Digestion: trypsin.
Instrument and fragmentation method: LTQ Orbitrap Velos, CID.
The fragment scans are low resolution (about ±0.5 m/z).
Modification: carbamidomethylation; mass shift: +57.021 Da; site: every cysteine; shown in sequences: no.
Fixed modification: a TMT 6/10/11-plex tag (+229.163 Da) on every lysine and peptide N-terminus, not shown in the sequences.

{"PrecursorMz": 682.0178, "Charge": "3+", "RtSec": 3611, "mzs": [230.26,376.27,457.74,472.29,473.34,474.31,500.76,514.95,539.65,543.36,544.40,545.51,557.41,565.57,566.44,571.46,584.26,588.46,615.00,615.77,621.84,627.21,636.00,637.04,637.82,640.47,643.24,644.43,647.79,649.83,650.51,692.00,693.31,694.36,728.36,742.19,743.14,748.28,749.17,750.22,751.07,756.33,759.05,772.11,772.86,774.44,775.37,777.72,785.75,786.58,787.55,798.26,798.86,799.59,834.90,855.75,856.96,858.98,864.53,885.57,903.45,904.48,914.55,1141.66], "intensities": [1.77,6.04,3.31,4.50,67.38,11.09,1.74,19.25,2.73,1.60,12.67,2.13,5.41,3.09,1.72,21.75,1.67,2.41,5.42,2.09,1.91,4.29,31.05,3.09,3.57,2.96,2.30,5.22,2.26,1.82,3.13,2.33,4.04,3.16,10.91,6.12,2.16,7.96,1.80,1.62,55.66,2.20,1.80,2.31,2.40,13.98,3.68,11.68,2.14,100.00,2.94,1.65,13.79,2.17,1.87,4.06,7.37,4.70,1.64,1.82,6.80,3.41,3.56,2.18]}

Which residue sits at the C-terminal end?
Lysine, i.e. K.

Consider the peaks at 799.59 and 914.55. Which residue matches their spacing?
A residue mass of 115.03, that of aspartate (D), matches the observed gap of 114.96.

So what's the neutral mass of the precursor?
Mass (neutral) 2043.032 Da, computed as (m/z − 1.00728) × 3.

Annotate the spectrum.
{"b(12)++": 786.58, "y(2)": 473.34, "b(11)++": 751.07, "b(9)++": 636.00, "b(8)++": 571.46, "b(7)++": 514.95, "y(5)": 774.44, "y(3)": 544.40, "b(12)-H2O++ or b(12)-NH3++": 777.72, "y(2) isotope": 474.31, "y(6)": 903.45, "y(1)": 376.27, "b(10)++": 693.31, "y(5) isotope": 775.37, "b(6)": 914.55, "y(6) isotope": 904.48, "b(6)++": 457.74, "y(5)-H2O": 756.33, "b(8)": 1141.66, "b(5)": 799.59, "y(3) isotope": 545.51}

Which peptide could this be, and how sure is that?
HGDFLDNLEDDAPK - near certain